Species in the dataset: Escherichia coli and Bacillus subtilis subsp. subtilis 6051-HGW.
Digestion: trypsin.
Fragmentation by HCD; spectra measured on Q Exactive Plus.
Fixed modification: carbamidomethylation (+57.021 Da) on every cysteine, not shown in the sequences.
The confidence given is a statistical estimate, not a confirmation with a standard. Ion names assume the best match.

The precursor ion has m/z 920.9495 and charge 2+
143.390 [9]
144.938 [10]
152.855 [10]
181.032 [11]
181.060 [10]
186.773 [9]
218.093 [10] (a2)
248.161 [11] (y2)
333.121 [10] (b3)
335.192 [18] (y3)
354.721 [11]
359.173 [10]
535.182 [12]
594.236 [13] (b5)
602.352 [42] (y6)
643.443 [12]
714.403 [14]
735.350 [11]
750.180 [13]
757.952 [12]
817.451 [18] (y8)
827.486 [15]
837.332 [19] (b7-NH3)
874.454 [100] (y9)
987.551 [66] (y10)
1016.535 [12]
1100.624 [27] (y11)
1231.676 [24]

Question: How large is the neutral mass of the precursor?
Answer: 1839.884 Da, where the mass equals 2 times (m/z − 1.00728).

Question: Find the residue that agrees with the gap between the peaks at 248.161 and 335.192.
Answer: Gap: 87.031 | Match: serine (S) | Residue mass: 87.032

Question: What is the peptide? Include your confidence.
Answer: NMSNFM(ox)IIGNTPAVSTK
Confidence in the match: 85%
Close rivals: NM(ox)SNFMIIGNTPAVSTK (confidence 15%)
Too few site-determining ions to place the modification firmly.

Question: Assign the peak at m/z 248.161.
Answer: m/z 248.161 is due to y2, that is, the last 2 residues (TK), charge 1+.

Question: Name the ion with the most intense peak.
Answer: The peak at m/z 874.454 is y9: the last 9 residues (GNTPAVSTK), charge 1+.